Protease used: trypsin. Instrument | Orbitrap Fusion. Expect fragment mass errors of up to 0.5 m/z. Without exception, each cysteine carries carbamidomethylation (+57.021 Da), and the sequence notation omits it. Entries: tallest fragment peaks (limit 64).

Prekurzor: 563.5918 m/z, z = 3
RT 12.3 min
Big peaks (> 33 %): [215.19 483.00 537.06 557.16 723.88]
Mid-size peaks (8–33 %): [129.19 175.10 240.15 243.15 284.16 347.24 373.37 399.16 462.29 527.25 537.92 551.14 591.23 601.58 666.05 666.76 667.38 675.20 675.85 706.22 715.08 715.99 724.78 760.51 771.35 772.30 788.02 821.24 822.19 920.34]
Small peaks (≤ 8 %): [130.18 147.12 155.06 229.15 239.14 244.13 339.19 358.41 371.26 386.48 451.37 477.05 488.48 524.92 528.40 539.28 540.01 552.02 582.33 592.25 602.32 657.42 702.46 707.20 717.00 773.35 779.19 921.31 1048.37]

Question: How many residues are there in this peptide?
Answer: It has 15 residues.

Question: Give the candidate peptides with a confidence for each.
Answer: LEPGEDKVDDEDATR
Probability: 0.99

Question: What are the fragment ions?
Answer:
y1 175.10
y3 347.24
y4 462.29
y5 591.23
y6 706.22
y7 821.24
y8 920.34
y9 1048.37
y9^2 524.92
y10^2 582.33
y12^2 675.20
y13^2 723.88
y13^3 483.00
b2 243.15
a2 215.19
y12-NH3^2 or y12-H2O^2 666.76
y5+i 592.25
y7+i 822.19
y8+i 921.31

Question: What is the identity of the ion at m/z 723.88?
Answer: For m/z 723.88, the assignment is y13^2: the last 13 residues (PGEDKVDDEDATR), charge 2+.